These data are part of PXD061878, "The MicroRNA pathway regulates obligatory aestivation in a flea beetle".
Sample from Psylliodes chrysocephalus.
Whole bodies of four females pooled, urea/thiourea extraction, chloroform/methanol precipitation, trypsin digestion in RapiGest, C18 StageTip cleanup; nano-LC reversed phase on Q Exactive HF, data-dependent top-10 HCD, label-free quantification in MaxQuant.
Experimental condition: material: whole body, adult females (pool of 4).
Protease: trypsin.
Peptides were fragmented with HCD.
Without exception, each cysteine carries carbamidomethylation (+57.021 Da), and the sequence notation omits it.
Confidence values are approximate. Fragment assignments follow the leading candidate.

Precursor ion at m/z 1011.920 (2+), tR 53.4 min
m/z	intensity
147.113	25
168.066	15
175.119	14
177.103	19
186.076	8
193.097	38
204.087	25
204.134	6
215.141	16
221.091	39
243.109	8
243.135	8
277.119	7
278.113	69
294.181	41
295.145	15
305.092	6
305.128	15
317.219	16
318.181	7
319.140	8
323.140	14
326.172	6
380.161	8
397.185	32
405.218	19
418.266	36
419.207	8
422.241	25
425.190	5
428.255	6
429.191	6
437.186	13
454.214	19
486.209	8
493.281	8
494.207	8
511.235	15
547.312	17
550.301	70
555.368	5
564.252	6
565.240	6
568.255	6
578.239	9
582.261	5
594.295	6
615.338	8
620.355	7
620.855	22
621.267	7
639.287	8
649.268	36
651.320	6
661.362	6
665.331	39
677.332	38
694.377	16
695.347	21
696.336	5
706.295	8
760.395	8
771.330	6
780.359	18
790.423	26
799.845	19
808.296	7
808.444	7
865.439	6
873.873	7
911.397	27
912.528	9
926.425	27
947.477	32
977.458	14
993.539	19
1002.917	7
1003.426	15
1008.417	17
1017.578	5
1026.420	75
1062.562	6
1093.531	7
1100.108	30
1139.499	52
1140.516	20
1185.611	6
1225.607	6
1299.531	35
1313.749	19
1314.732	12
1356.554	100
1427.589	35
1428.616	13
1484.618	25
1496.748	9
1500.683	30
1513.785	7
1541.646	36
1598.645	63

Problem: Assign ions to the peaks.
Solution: 147.113 is y1 +K; 294.181 is y2 +F; 422.241 is y3 +Q; 493.281 is y4 +A; 550.301 is y5 +G; 665.331 is y6 +D; 780.359 is y7 +D; 911.397 is y8 +M; 1026.420 is y9 +S(+27.99); 1139.499 is y10 +L; 1299.531 is y11 +C; 1356.554 is y12 +G; 1427.589 is y13 +A; 1484.618 is y14 +G; 1541.646 is y15 +G; 771.330 is y15++; 1598.645 is y16 +G; 799.845 is y16++; 221.091 is b2 +GY; 278.113 is b3 +G; 425.190 is b4 +F; 405.218 is y3-NH3; 1008.417 is y9-H2O; 578.239 is b7-H2O; 649.268 is b8-H2O; 706.295 is b9-H2O; 193.097 is a2; 397.185 is a4; 1002.917 is precursor-H2O++; 1003.426 is precursor-NH3++; 243.109 is GGGA internal; 319.140 is GFGG internal

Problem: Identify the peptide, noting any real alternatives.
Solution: GYGFGGGAGCLS(+27.99)MDDGAQFK [0.90]

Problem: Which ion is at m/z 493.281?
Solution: mz=493.281; ion=y4; description=the last 4 residues (AQFK), charge 1+

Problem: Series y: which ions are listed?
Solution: y1, y2, y3, y4, y5, y6, y7, y8, y9, y10, y11, y12, y13, y14, y15 and y16.